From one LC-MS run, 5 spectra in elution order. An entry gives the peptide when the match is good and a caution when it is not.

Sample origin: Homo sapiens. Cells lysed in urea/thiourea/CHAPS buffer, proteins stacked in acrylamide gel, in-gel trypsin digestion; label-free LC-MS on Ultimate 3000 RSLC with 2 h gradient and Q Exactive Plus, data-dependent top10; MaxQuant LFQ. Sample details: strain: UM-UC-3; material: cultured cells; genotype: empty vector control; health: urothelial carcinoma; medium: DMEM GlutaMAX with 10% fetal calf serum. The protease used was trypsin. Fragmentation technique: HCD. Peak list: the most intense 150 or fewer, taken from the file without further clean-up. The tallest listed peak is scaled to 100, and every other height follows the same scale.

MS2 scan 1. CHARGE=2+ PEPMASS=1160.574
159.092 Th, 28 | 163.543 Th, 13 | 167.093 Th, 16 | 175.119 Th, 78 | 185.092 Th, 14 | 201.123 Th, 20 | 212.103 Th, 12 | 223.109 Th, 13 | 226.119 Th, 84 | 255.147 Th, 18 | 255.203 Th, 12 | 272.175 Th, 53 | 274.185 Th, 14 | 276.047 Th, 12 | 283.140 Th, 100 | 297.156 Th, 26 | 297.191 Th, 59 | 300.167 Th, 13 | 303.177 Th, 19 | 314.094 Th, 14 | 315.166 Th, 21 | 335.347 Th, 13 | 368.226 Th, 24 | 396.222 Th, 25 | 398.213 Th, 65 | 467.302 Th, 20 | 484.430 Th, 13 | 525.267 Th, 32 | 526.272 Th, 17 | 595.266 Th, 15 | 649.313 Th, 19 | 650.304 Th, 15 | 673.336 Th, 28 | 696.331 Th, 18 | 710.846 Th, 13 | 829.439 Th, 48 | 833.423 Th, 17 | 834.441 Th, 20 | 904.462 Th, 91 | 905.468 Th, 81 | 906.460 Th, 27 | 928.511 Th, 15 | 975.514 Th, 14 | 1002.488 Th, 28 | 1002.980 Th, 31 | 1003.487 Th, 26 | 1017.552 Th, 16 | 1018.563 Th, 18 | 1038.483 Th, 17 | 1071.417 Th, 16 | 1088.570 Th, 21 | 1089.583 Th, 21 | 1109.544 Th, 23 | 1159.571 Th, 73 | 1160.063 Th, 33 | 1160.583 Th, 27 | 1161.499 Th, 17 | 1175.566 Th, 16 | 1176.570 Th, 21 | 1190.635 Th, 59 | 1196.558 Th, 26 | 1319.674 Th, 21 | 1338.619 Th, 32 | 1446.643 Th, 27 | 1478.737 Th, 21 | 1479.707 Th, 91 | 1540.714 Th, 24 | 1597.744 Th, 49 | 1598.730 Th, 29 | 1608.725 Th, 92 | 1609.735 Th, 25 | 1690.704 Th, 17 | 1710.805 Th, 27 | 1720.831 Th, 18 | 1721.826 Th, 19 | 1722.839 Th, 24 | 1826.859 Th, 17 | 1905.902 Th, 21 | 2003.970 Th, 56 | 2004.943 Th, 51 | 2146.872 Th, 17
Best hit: GPAVGIDLGTTYSC[Carbamidomethyl]VGVFQH[Carbamidomethyl]GK [toss-up, 40%] / another sequence or form [toss-up, 60%]
Annotation: 226.119 b3, 398.213 y3, 673.336 y5, 829.439 y7, 928.511 y8, 1175.566 y10, 1176.570 y10 iso1, 1338.619 y11, 1540.714 y13, 1597.744 y14, 1710.805 y15, 1905.902 b19-17

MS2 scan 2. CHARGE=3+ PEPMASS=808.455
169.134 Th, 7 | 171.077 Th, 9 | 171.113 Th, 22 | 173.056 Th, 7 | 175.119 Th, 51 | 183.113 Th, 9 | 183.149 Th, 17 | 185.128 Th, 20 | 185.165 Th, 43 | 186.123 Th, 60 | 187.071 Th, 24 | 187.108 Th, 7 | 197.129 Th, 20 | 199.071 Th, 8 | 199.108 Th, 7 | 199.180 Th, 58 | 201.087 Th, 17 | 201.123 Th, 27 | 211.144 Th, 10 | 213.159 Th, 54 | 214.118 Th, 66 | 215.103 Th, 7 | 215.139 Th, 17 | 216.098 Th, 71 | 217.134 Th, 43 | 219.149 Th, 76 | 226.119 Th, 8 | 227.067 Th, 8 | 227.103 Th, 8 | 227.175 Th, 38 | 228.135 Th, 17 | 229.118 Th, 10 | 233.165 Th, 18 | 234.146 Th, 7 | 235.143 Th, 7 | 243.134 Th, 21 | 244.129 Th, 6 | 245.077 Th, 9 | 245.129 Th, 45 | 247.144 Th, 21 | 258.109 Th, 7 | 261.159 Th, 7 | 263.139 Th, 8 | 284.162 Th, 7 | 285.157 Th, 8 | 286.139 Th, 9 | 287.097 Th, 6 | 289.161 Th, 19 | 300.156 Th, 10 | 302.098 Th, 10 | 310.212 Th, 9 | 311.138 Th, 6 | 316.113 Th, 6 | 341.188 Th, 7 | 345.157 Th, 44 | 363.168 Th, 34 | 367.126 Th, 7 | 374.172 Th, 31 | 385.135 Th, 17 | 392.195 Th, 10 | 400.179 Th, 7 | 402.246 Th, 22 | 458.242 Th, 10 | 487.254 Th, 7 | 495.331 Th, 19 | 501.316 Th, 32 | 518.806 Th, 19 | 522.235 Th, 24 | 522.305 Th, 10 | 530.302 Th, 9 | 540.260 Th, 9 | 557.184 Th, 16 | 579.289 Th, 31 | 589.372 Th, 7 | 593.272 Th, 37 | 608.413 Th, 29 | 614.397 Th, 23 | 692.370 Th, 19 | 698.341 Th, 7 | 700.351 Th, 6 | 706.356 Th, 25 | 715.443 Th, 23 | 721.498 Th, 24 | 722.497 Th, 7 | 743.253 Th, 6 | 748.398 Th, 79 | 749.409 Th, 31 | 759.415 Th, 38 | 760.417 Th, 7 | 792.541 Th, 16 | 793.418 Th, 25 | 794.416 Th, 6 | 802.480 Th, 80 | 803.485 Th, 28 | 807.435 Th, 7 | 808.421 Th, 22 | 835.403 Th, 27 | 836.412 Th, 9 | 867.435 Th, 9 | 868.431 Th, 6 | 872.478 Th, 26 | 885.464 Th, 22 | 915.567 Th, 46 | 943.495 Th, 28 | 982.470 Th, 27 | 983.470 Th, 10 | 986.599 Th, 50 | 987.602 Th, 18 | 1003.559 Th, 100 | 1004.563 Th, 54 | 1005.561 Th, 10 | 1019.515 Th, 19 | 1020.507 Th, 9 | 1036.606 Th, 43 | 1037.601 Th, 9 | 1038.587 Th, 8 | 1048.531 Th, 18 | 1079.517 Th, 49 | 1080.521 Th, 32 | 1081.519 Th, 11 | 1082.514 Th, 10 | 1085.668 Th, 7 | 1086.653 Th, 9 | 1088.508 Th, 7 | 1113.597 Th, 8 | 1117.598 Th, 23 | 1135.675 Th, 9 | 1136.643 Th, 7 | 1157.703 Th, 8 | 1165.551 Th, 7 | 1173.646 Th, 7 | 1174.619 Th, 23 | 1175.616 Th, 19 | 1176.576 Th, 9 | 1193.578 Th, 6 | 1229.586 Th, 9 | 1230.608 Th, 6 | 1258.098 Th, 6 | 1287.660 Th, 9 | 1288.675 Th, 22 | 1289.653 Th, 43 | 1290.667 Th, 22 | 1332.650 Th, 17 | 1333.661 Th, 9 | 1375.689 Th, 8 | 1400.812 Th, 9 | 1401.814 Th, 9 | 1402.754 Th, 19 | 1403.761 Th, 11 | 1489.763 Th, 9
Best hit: K[Carboxymethyl]PLVIIAEDVDGEALSTLVLNR [long shot, 25%] / another sequence or form [likely, 75%]
Annotation: 175.119 y1, 284.162 b2, 289.161 y2, 402.246 y3, 501.316 y4, 614.397 y5, 715.443 y6, 802.480 y7, 803.485 y7 iso1, 915.567 y8, 986.599 y9, 987.602 y9 iso1

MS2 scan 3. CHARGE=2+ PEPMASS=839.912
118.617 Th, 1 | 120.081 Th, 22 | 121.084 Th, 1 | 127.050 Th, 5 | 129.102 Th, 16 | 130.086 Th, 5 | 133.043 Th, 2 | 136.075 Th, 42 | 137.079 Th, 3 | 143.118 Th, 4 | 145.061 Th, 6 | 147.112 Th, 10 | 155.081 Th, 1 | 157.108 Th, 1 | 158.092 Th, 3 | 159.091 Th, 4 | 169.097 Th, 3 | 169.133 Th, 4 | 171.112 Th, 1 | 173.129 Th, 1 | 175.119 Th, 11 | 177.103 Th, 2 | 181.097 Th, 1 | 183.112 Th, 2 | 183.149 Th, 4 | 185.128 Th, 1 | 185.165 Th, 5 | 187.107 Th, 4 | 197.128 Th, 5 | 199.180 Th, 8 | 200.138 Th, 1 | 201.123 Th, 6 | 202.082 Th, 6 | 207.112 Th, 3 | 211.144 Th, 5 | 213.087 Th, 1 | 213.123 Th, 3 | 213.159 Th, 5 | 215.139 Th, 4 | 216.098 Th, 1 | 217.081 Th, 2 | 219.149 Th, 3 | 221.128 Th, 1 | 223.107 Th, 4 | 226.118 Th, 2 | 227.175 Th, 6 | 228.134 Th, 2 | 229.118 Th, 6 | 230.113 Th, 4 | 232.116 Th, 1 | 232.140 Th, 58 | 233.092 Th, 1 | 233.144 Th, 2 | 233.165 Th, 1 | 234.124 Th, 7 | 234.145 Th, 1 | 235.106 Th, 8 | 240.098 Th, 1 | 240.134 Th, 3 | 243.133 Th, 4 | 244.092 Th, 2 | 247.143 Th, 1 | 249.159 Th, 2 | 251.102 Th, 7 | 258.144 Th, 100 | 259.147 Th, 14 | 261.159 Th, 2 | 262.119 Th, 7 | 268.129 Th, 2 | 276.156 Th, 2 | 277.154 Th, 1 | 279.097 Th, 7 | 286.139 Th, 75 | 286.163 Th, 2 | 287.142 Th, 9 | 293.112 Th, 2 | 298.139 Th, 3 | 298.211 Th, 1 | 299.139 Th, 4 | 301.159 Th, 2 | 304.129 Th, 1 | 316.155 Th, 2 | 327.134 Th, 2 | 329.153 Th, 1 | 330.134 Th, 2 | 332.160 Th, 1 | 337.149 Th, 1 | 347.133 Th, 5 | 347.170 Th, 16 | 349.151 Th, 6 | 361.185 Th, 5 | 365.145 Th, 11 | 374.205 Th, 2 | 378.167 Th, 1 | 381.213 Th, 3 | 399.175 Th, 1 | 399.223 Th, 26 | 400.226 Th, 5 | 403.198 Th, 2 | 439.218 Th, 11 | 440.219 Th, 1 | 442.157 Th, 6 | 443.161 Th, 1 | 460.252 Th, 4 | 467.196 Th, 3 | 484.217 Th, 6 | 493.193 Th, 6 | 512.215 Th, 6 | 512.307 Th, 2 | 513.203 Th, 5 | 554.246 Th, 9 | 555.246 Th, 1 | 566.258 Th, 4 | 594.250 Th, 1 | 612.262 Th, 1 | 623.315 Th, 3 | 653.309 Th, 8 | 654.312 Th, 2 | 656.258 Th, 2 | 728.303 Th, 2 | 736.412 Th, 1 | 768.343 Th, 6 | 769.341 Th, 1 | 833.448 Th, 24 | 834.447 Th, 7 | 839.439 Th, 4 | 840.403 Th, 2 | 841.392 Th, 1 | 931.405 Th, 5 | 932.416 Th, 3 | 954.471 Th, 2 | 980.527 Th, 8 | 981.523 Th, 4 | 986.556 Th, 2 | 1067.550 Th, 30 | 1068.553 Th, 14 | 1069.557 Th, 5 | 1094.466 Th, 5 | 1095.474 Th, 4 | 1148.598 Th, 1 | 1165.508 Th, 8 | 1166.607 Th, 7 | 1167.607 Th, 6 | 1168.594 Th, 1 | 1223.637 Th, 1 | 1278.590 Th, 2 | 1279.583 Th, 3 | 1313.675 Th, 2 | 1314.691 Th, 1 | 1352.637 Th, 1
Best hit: YSDFVVH[Carbamidomethyl]EIGKDGR [long shot, 30%] / YSDFVVHEIGK[Carbamidomethyl]DGR [long shot, 15%] / another sequence or form [toss-up, 55%]
Too few site-determining ions to place the modification firmly.
Annotation for the leading candidate: 120.081 imm(F), 121.084 imm(F) iso1, 136.075 imm(Y), 137.079 imm(Y) iso1, 157.108 y1-18, 158.092 y1-17, 175.119 y1, 223.107 a2, 232.140 y2, 233.092 b2-18, 233.144 y2 iso1, 251.102 b2, 329.153 y3-18, 330.134 y3-17, 347.170 y3, 513.203 b4, 594.250 b5-18, 612.262 b5, 1067.550 y9, 1068.553 y9 iso1, 1069.557 y9 iso2, 1148.598 y10-18, 1166.607 y10, 1167.607 y10 iso1, 1313.675 y11

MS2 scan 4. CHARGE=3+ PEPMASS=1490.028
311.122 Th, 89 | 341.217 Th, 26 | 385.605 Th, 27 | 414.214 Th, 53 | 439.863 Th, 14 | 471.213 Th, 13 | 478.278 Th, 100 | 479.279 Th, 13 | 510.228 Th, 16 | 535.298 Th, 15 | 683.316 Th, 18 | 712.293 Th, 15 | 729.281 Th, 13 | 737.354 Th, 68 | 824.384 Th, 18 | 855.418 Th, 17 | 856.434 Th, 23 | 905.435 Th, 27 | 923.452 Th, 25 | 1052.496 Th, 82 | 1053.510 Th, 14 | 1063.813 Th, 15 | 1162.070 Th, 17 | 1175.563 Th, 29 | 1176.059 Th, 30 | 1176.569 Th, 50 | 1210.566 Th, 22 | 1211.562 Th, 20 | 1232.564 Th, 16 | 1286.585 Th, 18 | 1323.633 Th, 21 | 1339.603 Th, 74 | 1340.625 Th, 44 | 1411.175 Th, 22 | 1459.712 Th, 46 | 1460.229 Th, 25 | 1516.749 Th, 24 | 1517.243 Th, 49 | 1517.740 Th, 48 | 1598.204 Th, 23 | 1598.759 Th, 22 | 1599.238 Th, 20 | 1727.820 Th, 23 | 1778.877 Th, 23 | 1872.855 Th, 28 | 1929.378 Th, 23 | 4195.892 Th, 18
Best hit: NIIHGSDSVESAEKEIGLWFHPEELVDYTSC[Carbamidomethyl]AQNWIYE picked at isotope +2 [toss-up, 55%] / NIIHGSDSVESAEKEIGLWFHPEELVDYTSC[Carbamidomethyl]AQN[Deamidated]WIYE picked at isotope +1 [long shot, 30%] / NIIHGSDSVESAEKEIGLWFHPEELVDYTSC[Carbamidomethyl]AQ[Deamidated]NWIYE picked at isotope +1 [long shot, 5%]
A deamidated peptide is hard to tell from a heavier isotope of the unmodified one.
Source protein: Nucleoside diphosphate kinase A (NME1, P15531)
Species: Homo sapiens
Annotation for the leading candidate: 311.122 y2, 341.217 b3, 414.214 internal-NWI, 471.213 internal-WFH, 478.278 b4, 479.279 b4 iso1, 535.298 b5, 737.354 b7, 824.384 b8, 855.418 b16(2+), 905.435 b9-18, 923.452 b9, 1052.496 b10, 1175.563 b21(2+), 1176.059 b21(2+) iso1, 1176.569 b21(2+) iso2, 1210.566 b12, 1211.562 b12 iso1, 1339.603 b13, 1516.749 b27(2+), 1517.243 b27(2+) iso1, 1517.740 b27(2+) iso2

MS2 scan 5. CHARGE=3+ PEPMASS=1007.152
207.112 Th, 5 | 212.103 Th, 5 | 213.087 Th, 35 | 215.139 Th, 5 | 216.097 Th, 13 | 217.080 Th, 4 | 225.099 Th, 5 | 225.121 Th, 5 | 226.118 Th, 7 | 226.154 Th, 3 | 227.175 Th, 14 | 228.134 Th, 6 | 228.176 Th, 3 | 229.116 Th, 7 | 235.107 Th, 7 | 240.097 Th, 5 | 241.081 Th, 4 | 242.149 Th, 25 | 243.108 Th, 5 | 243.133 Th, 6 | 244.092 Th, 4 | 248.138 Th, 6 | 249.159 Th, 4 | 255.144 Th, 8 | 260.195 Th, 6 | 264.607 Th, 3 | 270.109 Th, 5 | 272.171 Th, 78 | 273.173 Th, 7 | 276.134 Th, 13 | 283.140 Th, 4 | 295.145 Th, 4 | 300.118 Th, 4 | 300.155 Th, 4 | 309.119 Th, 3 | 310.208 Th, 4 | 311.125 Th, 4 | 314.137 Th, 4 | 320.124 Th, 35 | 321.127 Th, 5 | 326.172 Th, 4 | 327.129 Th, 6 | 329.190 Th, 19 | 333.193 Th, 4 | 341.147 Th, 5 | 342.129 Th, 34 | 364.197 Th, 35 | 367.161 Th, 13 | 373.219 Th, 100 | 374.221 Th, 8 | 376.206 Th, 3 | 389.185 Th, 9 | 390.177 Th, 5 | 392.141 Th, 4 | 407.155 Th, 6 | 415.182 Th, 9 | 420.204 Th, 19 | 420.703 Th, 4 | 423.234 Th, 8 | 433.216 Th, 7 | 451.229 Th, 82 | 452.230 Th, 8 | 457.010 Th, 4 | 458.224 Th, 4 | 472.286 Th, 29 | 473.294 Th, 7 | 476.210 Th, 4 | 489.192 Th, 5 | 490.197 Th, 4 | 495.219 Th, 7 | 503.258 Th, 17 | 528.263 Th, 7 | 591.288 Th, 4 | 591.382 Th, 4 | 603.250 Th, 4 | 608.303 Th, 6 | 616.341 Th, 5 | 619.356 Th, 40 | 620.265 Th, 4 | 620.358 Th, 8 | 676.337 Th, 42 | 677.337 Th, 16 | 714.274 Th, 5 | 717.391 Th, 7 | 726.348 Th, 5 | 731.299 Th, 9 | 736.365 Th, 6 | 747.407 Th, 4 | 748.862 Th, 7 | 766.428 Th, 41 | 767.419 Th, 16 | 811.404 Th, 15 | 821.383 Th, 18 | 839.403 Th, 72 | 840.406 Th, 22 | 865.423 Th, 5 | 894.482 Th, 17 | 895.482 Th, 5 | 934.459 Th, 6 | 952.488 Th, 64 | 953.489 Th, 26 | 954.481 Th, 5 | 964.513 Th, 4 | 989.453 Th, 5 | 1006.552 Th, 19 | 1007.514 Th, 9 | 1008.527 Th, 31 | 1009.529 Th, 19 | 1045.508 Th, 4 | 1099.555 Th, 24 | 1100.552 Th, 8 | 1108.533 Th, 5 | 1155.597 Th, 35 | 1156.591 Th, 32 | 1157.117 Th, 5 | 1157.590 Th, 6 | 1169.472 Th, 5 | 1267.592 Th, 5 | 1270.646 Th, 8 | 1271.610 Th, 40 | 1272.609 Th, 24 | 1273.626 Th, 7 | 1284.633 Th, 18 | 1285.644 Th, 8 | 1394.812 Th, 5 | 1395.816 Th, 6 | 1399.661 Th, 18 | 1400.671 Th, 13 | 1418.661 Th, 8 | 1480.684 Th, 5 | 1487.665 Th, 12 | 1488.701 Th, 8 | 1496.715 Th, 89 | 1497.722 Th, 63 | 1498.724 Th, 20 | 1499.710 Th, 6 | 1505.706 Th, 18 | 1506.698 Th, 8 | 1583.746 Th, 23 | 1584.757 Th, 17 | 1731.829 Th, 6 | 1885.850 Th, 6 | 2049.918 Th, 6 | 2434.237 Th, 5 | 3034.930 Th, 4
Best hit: no confident match